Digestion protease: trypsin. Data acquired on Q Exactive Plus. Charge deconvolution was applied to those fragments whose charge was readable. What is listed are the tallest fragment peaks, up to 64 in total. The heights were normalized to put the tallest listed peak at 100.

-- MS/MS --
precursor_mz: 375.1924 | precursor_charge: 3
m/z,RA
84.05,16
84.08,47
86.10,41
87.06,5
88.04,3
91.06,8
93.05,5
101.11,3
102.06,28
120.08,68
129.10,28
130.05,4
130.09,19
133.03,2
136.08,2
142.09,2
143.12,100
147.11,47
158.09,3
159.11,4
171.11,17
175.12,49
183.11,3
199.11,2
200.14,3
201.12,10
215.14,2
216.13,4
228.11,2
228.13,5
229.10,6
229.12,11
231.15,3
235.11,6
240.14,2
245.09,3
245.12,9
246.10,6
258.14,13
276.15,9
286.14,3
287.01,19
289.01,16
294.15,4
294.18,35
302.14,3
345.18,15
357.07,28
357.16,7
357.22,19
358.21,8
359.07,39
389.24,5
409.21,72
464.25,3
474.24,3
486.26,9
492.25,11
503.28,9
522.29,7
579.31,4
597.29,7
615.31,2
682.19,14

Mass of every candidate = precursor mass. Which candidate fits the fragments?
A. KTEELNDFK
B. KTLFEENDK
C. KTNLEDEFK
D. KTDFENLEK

D; KTDFENLEK. In terms of matched b and y ions, the counts are 3 for A, 1 for B, 2 for C and 6 for D.

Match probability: 99%
Labelled peaks:
120.08  Imm-F
84.08  Imm-K-NH3
147.11  y1
86.10  Imm-L/I
129.10  y1-H2O
102.06  Imm-E
130.09  y1-NH3
84.05  Imm-E-H2O
345.18  b3
258.14  y2-H2O
492.25  b4
486.26  y4-NH3
503.28  y4
276.15  y2
87.06  Imm-N
389.24  y3
302.14  b5-H2O^2
101.11  a1
464.25  a4
88.04  Imm-D
474.24  b4-H2O
615.31  y5-NH3